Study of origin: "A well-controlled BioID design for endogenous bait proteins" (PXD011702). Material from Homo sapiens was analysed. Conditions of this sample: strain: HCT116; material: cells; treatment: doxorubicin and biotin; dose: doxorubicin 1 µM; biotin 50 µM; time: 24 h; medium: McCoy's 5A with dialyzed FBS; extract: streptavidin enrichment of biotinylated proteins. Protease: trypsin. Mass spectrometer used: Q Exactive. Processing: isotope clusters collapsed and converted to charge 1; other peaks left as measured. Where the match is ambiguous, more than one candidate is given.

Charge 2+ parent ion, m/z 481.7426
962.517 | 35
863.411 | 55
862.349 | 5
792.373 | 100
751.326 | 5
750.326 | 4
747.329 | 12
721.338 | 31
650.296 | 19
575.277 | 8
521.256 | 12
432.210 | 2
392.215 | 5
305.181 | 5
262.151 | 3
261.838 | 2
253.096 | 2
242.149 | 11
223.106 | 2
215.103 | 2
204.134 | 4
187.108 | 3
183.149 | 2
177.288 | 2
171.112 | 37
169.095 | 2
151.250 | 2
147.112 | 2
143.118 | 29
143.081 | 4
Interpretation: VAAAEESTGK
Est. probability: 99%
Could also be: n/a
Elemental formula: C39H67N11O17
Monoisotopic mass: 961.4716 Da
Precursor error: -1.0 ppm
Explained intensity: 79%
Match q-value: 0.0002
Protein match: Copine-7 (CPNE7, Q9UBL6)
Position in protein: 498-507
Observed mass: 961.471 Da
Ions assigned: {"y1": 147.112, "y2": 204.134, "y3": 305.181, "y4": 392.215, "y5": 521.256, "y6": 650.296, "y7": 721.338, "y8": 792.373, "y9": 863.411, "y9++": 432.210, "b2": 171.112, "b3": 242.149, "y2-NH3": 187.108, "a2": 143.118, "internal AA": 143.081}